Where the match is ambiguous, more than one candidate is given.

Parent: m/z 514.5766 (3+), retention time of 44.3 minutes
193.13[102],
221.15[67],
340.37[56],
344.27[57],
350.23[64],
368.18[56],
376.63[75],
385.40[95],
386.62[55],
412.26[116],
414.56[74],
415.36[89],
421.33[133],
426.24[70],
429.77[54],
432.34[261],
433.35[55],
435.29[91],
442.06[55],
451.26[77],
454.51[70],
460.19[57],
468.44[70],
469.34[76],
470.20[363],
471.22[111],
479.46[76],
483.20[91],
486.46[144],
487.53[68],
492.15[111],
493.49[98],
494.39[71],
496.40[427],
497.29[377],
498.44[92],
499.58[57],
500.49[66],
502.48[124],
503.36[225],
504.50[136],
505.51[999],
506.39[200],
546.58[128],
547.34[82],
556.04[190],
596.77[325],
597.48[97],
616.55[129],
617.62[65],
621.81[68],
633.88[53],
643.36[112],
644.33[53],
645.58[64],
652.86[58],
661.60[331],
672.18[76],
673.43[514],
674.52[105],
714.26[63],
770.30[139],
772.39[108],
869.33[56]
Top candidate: GYETGDM[+15.9949]VGLAGVEK
Certainty: 99%
Modifications: oxidation on M7 | Mass error: +0.0 ppm | Share of listed intensity explained: 38% | Cleavages seen: 9 of 14 | Observed mass: 1540.708 Da | Order not shown by the fragments: G1-Y2, G5-M7, G12-V13, E14-K15
Interpreted peaks:
432.34	y4
503.36	y5
616.55	y6
673.43	y7
772.39	y8
546.58	y11++
596.77	y12++
661.60	y13++
221.15	b2
350.23	b3
451.26	b4
770.30	b7
869.33	b8
435.29	b8++
556.04	b11++
633.88	b13++
415.36	y4-NH3
426.24	b8-H2O++
193.13	a2
433.35	y4 isotope
617.62	y6 isotope
674.52	y7 isotope

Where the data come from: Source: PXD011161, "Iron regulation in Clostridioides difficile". The sample was obtained from Clostridioides difficile 050-P50-2011. Experimental condition: material: cells (cytoplasmic proteome); genotype: wild type; treatment: high iron; dose: 15 µM iron; time: exponential growth phase; medium: Clostridium difficile minimal medium (CDMM). Digested with trypsin. Setup: LTQ Orbitrap Elite, CID. Fragment m/z values are accurate only to about 0.5.